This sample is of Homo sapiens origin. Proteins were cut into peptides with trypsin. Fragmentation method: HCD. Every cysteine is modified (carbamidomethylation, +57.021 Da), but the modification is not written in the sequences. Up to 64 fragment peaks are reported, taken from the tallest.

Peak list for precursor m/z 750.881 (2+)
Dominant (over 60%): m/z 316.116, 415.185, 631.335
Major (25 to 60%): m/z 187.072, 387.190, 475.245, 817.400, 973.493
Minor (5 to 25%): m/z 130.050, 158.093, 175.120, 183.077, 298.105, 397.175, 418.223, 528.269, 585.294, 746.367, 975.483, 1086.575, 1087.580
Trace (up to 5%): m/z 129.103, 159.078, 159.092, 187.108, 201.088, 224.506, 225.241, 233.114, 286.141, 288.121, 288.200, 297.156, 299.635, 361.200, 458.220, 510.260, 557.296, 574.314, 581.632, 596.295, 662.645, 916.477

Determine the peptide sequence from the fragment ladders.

The precursor appears at m/z 750.881 with charge 2+; its neutral mass is 1499.747 Da.

y ladder (C-terminus first), start = water + proton (19.018):
y1 175.120: +156.102 = R
y2 361.200: +186.080 = W
y3 418.223: +57.023 = G
y4 475.245: +57.022 = G
y5 574.314: +99.069 = V
y6 631.335: +57.021 = G
y7 746.367: +115.032 = D
y8 817.400: +71.033 = A
y9 916.477: +99.077 = V
y10 973.493: +57.016 = G
y11 1086.575: +113.082 = L/I
Subtracting the last y ion from MH+: 414.18 = a gap, not read here

The b series goes from the N-terminus, and its starting value is a proton (1.007):
b1 130.050: +129.043 = a gap consistent with E
b2 201.088: +71.038 = A
b3 316.116: +115.028 = D
b4 415.185: +99.069 = V
b5 528.269: +113.084 = L/I
b6 585.294: +57.025 = G

Reading, N- to C-terminus: (129.043 Da)ADVLGVADGVGGWR (unresolved stretches are given as masses). L = Leu or Ile.

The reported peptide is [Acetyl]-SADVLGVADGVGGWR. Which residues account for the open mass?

129.043: [Acetyl]-S, 129.043 by calculation
Calculated mass 1499.737 Da; observed 1499.747 Da.

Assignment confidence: 0.99
Matched peaks: 316.116: b3 | 631.335: y6 | 415.185: b4 | 475.245: y4 | 973.493: y10 | 387.190: a4 | 817.400: y8 | 187.072: AD internal | 183.077: b2-H2O | 746.367: y7 | 175.120: y1 | 585.294: b6 | 528.269: b5 | 418.223: y3 | 397.175: b4-H2O | 130.050: b1 | 298.105: b3-H2O | 1087.580: y11 iso1 | 1086.575: y11 | 158.093: y1-NH3 | 286.141: ADV internal | 159.092: Imm-W | 916.477: y9 | 510.260: b5-H2O | 288.121: a3 | 361.200: y2 | 458.220: y4-NH3 | 201.088: b2 | 557.296: a6 | 159.078: AD-CO internal | 574.314: y5